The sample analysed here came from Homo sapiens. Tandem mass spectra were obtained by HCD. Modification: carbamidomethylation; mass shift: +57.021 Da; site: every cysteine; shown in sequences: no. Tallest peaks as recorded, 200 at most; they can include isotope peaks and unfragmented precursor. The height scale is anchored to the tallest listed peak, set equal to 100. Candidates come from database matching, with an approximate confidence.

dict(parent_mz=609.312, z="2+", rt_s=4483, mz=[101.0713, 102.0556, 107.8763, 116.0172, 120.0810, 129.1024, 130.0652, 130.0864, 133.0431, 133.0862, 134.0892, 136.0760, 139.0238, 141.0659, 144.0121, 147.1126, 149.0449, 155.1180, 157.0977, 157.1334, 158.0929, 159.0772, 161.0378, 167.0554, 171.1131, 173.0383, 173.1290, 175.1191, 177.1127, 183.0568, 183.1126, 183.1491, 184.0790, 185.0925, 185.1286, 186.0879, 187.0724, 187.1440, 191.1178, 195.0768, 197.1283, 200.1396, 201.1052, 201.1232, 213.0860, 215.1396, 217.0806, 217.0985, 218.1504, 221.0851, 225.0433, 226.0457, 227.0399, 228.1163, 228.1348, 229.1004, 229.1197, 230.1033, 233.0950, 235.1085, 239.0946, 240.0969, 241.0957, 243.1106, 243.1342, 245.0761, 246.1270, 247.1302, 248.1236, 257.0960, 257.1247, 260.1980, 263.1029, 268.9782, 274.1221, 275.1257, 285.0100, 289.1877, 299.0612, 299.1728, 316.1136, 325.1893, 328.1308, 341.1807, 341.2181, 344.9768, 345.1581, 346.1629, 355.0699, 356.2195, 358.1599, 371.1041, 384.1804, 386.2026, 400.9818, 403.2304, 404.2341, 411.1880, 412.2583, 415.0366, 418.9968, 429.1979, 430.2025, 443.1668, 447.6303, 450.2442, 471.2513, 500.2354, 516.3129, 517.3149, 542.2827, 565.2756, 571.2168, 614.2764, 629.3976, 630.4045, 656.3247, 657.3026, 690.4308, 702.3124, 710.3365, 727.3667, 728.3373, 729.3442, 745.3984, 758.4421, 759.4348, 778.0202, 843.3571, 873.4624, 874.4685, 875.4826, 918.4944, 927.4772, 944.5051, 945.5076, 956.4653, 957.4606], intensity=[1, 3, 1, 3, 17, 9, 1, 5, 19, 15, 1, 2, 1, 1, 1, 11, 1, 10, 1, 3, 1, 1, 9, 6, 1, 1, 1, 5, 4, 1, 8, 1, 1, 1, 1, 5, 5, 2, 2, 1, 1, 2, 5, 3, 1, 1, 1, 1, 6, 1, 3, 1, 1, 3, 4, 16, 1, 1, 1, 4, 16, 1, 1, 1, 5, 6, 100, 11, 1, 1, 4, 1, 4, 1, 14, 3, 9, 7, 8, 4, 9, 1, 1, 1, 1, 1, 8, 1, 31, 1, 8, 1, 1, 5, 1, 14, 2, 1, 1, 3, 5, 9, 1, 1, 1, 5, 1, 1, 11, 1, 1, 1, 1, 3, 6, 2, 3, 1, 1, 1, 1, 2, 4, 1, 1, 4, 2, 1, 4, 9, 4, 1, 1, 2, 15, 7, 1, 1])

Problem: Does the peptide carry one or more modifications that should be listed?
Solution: No modification to report.

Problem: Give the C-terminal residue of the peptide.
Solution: Lysine, written K.

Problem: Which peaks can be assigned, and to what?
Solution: E immonium at 102.0556, y1-H2O at 129.1024, y1-NH3 at 130.0864, a1 at 133.0431, y1 at 147.1126, int. LA-CO at 157.1334, int. NA-CO at 158.0929, int. AD-CO at 159.0772, int. LA at 185.1286, int. NA at 186.0879, int. AD at 187.0724, y2-H2O at 200.1396, y2-NH3 at 201.1232, int. EL-CO at 215.1396, int. DE-CO at 217.0806, y2 at 218.1504, int. IN at 228.1348, int. EL at 243.1342, int. DE at 245.0761, a2 at 246.1270, a2 M+1 at 247.1302, int. NAA at 257.1247, b2 at 274.1221, b2 M+1 at 275.1257, y3 at 289.1877, int. INA at 299.1728, int. ADE at 316.1136, int. LIN at 341.2181, b3 at 345.1581, b3 M+1 at 346.1629, int. ELI at 356.2195, int. DEL at 358.1599, y4-NH3 at 386.2026, y4 at 403.2304, y4 M+1 at 404.2341, int. LINA at 412.2583, int. LADE at 429.1979, int. LADE M+1 at 430.2025, y5 at 516.3129, y5 M+1 at 517.3149, b5-H2O at 571.2168, y6 at 629.3976, y6 M+1 at 630.4045, b6 at 702.3124, y7 at 758.4421, y8 at 873.4624, y8 M+1 at 874.4685, y9-NH3 at 927.4772, y9 at 944.5051, y9 M+1 at 945.5076

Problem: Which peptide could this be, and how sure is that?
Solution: CLADELINAAK [99%]

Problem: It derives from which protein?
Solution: Small ribosomal subunit protein uS7 (RPS5, P46782), residues 172 to 182.